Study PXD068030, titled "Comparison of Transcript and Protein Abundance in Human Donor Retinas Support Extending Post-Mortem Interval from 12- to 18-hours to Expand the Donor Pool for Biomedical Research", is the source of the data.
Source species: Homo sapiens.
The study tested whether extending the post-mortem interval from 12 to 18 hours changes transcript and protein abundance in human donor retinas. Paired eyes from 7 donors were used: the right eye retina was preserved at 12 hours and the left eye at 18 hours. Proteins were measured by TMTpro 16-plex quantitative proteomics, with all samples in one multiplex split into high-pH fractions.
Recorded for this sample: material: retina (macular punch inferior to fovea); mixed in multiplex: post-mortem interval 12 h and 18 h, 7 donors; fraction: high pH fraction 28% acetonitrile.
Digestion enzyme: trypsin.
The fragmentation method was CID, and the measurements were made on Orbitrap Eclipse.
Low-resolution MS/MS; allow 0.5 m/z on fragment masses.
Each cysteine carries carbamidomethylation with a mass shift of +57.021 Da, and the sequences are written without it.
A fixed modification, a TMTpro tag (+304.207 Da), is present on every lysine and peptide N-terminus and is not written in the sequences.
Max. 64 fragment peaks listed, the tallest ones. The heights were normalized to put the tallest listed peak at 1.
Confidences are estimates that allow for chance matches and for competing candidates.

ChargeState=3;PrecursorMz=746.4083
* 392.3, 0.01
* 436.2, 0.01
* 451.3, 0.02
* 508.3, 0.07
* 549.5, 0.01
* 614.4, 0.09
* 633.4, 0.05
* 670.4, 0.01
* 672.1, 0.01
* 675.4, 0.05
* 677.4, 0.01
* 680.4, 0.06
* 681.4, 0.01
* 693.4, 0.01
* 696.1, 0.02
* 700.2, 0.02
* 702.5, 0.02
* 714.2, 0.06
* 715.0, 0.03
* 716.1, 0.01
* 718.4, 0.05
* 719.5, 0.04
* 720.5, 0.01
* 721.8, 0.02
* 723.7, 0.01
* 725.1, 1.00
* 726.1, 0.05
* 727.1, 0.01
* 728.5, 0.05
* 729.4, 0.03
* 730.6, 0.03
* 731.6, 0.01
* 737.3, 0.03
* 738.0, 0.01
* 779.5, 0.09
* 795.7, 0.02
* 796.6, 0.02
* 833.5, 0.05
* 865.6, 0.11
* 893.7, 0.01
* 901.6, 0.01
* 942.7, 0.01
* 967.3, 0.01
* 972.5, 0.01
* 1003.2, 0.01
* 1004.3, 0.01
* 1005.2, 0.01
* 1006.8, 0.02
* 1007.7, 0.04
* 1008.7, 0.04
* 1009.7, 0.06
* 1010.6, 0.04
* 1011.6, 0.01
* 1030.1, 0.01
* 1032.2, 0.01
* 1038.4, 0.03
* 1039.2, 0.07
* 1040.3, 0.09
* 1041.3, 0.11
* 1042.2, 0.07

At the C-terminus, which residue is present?
K, that is, lysine.

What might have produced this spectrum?
MLM(ox)AAGDKDGDGK
Confidence: 95%

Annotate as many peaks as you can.
865.6 [b11++]; 614.4 [y6++]; 779.5 [b9++]; 508.3 [y2]; 680.4 [y4]; 681.4 [y4 M+1]

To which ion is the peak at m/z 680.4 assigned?
Peak m/z 680.4 -> y4: the last 4 residues (GDGK), charge 1+.